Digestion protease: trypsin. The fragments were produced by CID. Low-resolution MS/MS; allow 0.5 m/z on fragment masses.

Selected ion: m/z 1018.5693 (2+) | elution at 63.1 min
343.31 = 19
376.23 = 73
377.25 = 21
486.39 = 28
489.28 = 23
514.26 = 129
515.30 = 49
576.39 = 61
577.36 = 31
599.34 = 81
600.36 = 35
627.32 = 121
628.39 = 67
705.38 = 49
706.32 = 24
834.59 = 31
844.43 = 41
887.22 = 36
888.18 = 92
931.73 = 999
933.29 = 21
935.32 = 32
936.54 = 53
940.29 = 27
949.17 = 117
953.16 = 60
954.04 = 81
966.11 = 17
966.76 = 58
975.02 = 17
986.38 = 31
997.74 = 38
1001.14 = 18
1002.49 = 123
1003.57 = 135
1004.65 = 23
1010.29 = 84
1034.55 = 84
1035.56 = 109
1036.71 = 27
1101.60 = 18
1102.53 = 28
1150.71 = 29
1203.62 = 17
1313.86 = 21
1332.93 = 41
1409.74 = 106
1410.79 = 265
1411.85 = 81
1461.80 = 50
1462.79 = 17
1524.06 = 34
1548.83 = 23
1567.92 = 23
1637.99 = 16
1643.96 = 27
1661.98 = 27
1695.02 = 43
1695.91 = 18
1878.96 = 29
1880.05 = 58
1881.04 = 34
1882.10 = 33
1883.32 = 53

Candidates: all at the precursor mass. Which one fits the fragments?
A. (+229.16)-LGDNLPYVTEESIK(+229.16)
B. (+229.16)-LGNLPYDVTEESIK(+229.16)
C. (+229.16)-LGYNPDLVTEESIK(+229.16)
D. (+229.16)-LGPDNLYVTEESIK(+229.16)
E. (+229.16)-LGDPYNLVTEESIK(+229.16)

Answer: B

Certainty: almost certain
What each peak is: 376.23: y1 | 489.28: y2 | 576.39: y3 | 705.38: y4 | 834.59: y5 | 1034.55: y7 | 1409.74: y10 | 514.26: b3 | 627.32: b4 | 1002.49: b7 | 1101.60: b8 | 486.39: a3 | 599.34: a4 | 1010.29: precursor-NH3(2+) | 377.25: y1 isotope | 515.30: b3 isotope | 577.36: y3 isotope | 628.39: b4 isotope